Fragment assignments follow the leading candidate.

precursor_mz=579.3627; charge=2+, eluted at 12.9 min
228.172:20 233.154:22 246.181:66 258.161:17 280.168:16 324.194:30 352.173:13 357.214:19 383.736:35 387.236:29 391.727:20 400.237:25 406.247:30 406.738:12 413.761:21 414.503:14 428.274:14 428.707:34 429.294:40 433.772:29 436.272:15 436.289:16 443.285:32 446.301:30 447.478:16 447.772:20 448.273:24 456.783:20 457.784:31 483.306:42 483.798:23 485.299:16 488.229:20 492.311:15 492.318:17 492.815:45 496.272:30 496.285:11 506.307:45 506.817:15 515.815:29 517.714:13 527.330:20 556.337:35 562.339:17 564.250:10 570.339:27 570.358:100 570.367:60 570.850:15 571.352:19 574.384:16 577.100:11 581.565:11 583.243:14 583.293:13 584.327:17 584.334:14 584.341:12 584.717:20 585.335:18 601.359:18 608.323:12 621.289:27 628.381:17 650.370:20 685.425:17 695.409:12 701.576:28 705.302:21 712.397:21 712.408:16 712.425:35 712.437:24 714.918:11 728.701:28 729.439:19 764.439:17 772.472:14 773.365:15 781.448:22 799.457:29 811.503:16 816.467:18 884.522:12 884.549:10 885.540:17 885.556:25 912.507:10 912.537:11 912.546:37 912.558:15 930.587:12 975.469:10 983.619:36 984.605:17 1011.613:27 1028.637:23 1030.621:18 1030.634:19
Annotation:
mz,ion
246.181,y2
446.301,y4
574.384,y5
930.587,y8
584.334,b5
712.425,b6
799.457,b7
400.237,b7++
912.537,b8
456.783,b8++
1011.613,b9
506.307,b9++
228.172,y2-H2O
912.558,y8-H2O
496.272,b4-NH3
695.409,b6-NH3
781.448,b7-H2O
391.727,b7-NH3++
447.772,b8-H2O++
556.337,a5
884.549,a8
983.619,a9
570.358,precursor-H2O++
570.850,precursor-NH3++
571.352,precursor-NH3++ 13C
Suggested sequence: ARWVAKSLVK (prob. 0.99)
Mods: none
Elemental formula: C54H92N16O12
Monoisotopic mass: 1156.7081 Da
Matched intensity: 31%
Precursor neutral mass: 1156.711 Da
Order not fixed by the main ion series: A1-R2, W3-A5

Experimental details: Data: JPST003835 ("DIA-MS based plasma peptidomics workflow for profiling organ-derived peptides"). Biological source: Mus musculus. Conditions of this sample: material: liver; extract: endogenous peptide extract. Peptides analyzed as is, no protease digest. Run on timsTOF HT.